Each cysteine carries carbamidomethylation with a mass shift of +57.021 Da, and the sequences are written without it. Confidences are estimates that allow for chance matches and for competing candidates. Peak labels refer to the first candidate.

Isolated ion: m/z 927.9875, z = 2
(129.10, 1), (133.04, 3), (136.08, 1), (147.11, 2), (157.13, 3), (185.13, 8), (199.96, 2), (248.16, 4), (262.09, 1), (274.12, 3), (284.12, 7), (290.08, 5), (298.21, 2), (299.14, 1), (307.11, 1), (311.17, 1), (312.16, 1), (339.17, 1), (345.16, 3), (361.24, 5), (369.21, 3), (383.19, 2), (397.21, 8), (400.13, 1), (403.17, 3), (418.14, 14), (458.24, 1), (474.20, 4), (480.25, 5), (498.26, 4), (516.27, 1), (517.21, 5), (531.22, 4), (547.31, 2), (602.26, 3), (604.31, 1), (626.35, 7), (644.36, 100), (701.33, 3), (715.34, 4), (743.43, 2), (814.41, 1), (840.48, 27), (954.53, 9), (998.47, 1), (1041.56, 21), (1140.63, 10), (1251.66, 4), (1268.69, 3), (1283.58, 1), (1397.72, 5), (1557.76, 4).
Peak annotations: 147.11 y1, 248.16 y2, 361.24 y3, 547.31 y5, 644.36 y6, 743.43 y7, 840.48 y8, 954.53 y9, 1041.56 y10, 1140.63 y11, 1268.69 y12, 1397.72 y13, 1557.76 y14, 185.13 b2, 298.21 b3, 458.24 b4, 715.34 b6, 814.41 b7, 129.10 y1-H2O, 626.35 y6-H2O, 1251.66 y12-NH3, 157.13 a2, 262.09 internal CE-CO, 274.12 internal IC, 284.12 internal PGE, 290.08 internal CE, 299.14 internal SNP, 311.17 internal NPV, 345.16 internal AIC, 383.19 internal VPGE, 397.21 internal PGEL, 400.13 internal CEQ-H2O, 403.17 internal ICE, 418.14 internal CEQ, 474.20 internal AICE, 480.25 internal PVPGE, 498.26 internal PGELT, 517.21 internal CEQV, 531.22 internal ICEQ, 133.04 C(cam) immonium
Possible identities:
- IAICEQVSNPVPGELTK [99%]
PTMs: only the fixed ones
Elemental formula: C80H135N21O27S
Calculated mass: 1853.9557 Da
Precursor error: +2.6 ppm
Bond coverage: 14 of 16
Source protein: DNA mismatch repair protein MutS (mutS, A0A0B7GVD8)
Protein positions: 80-96

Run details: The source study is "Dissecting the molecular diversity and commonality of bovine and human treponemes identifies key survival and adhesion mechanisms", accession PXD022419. Experimental condition: organism: Treponema phagedenis; material: cell pellet. The proteins underwent trypsin digestion. Acquisition was done on Q Exactive.